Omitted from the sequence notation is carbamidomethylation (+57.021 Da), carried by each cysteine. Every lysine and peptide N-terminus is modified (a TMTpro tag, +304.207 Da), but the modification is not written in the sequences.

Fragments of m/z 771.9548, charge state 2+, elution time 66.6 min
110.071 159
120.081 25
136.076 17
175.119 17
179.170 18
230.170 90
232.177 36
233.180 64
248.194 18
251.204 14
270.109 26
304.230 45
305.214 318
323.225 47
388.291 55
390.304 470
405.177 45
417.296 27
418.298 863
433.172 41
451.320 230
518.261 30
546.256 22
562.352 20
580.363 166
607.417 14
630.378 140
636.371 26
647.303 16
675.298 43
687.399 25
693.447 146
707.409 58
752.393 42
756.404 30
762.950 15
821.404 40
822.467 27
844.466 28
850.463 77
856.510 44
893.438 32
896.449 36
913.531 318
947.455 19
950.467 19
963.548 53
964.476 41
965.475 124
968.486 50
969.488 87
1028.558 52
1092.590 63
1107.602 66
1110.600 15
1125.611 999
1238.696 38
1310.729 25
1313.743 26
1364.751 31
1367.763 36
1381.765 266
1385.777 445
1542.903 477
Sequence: IPDGYLEK
P(correct): 99%
PTMs: only the fixed ones
Elemental formula: C59[13C]14H117N11[15N]4O20
Theoretical neutral mass: 1541.8950 Da
Error: +0.0 ppm
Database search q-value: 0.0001
Protein match: Cyclin-dependent kinase 17 (Cdk17, O35831)
Position in protein: 153-160
Order not shown by the fragments: none
Peaks accounted for:
mz,ion
451.320,y1+
580.363,y2+
693.447,y3+
856.510,y4+
913.531,y5+
1028.558,y6+
1125.611,y7+
418.298,b1+
630.378,b3+
687.399,b4+
850.463,b5+
963.548,b6+
1092.590,b7+
562.352,y2-H2O+
1107.602,y7-H2O+
390.304,a1+
822.467,a5+
762.950,prec-H2O++
1542.903,prec+
270.109,internal PDG
433.172,internal PDGY
546.256,internal PDGYL
675.298,internal PDGYLE
136.076,imm(Y)
305.214,cleaved tag

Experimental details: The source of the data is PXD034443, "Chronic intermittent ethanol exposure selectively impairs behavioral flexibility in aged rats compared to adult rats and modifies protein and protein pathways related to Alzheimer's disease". The sample is from Rattus norvegicus. The sample: material: hippocampus; time: aged (70 weeks old at start); tmt mix: ethanol gavage and water gavage rats; fraction: 3. Proteolysis was carried out with trypsin. Recorded on Q Exactive HF.